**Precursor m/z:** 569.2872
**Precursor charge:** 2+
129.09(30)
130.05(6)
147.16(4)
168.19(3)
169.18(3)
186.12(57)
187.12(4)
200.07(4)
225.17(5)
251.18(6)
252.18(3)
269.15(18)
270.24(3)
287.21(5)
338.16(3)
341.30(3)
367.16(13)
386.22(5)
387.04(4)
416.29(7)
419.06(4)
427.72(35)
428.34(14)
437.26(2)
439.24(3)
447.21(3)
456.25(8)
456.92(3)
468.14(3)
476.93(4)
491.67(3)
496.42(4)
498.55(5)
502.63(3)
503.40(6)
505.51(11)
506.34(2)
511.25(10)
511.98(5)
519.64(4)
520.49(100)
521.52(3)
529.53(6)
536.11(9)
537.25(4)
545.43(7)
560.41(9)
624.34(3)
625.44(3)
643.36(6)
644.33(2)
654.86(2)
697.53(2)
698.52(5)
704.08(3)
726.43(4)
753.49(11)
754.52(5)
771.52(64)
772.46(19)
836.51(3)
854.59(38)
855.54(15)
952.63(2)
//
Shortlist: unidentified
Neutral mass: 1136.560 Da

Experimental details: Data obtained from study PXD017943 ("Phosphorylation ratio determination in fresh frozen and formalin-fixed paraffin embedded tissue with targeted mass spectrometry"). The sample is from Homo sapiens. The sample: material: formalin-fixed paraffin-embedded brain tissue; clinical group: normal brain. These spectra were measured on Orbitrap Fusion Lumos. Low-resolution MS/MS; allow 0.5 m/z on fragment masses.